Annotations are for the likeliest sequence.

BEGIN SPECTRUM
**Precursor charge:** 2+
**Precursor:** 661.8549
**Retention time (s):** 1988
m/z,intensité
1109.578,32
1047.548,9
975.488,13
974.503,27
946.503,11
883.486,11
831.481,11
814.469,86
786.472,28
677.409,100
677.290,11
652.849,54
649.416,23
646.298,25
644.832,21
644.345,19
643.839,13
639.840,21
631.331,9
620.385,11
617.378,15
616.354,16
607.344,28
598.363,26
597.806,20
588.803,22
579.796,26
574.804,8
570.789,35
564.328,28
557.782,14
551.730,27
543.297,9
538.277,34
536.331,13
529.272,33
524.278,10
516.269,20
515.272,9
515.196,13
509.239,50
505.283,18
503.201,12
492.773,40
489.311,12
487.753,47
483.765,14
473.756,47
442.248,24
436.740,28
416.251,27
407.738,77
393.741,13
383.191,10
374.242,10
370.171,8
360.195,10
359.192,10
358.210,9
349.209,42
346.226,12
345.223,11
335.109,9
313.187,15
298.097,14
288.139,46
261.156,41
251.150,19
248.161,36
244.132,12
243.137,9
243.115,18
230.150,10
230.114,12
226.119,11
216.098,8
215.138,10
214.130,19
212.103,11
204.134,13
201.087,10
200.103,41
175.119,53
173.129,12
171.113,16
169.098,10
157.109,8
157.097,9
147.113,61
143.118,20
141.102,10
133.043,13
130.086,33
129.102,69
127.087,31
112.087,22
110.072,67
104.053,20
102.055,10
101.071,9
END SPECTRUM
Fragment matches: 147.113: y1+ | 248.161: y2+ | 349.209: y3+ | 509.239: y4+ | 646.298: y5+ | 1109.578: y10+ | 214.130: b1+ | 564.328: b5+ | 677.409: b6+ | 814.469: b7+ | 407.738: b7++ | 974.503: b8+ | 487.753: b8++ | 538.277: b9++ | 588.803: b10++ | 129.102: y1-H2O+ | 130.086: y1-NH3+ | 230.150: y2-H2O+ | 529.272: b9-H2O++ | 579.796: b10-H2O++ | 536.331: a5+ | 649.416: a6+ | 786.472: a7+ | 946.503: a8+ | 652.849: prec-H2O++ | 110.072: H immonium | 112.087: R-NH3 immonium | 133.043: C(cam) immonium
Proposed sequence: [Carbamidomethyl]-RPPGVLHC[Carbamidomethyl]TTK, probability 0.85 or other, probability 0.15
Mods: carbamidomethylation on the N-terminus and carbamidomethylation on C8
Formula: C56H95N19O16S
Error: +2.1 ppm
Bonds covered: 7 of 10
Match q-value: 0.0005
From protein: 2',3'-cyclic-nucleotide 3'-phosphodiesterase (Cnp, P16330)
Species: Mus musculus
Residues whose order the peaks leave open: P2-V5

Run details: Sample organism: Mus musculus. The sample: genotype: wild type. The sample was digested using trypsin. Fragmentation by HCD; spectra measured on Q Exactive Plus.